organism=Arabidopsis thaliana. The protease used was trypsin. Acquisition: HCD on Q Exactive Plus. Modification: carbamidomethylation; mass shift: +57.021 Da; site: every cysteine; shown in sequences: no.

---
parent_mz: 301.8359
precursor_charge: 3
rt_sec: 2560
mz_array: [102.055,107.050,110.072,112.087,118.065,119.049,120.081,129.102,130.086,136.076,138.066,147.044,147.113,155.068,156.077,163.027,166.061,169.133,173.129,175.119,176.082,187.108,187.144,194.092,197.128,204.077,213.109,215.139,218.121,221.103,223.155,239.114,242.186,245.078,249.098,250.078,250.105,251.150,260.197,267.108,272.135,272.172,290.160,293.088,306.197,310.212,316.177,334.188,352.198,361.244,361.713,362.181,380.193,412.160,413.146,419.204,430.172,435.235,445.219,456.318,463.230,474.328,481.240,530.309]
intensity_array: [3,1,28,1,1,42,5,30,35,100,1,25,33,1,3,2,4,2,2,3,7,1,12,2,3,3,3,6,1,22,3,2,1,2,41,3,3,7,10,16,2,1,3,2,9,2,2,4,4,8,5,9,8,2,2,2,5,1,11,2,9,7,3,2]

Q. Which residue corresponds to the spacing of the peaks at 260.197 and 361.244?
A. The residue mass of threonine (T) is 101.048, which matches the gap of 101.047.

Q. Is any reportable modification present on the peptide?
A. Nope.

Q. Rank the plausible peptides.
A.
1. YEHLTIK (99%)

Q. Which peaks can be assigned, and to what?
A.
immonium Y: 136.076
internal EH-H2O: 249.098
y1-NH3+: 130.086
y1+: 147.113
y1-H2O+: 129.102
immonium H: 110.072
internal EH: 267.108
internal LT-CO: 187.144
y2+: 260.197
internal EHL-H2O: 362.181
y5++: 306.197
y3+: 361.244
internal EHL: 380.193
y4+: 474.328
internal HL: 251.150
internal LT: 215.139
y6-H2O++: 361.713
b3+: 430.172
internal HLT-H2O: 334.188
internal HLT: 352.198
immonium E: 102.055
internal HL-CO: 223.155
internal EHLT: 481.240
internal LT-H2O: 197.128
internal EH-CO: 239.114
b3-H2O+: 412.160
y4-H2O+: 456.318
y2-H2O+: 242.186

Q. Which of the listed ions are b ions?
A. b3.

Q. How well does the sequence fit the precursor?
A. That is an error of -0.3 ppm, since the calculated m/z is 301.8360.

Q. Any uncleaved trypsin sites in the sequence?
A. None.

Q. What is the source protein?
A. ABC transporter G family member 36 (ABCG36, Q9XIE2), residues 140 to 146 (not unique: other genes encoding it, 1).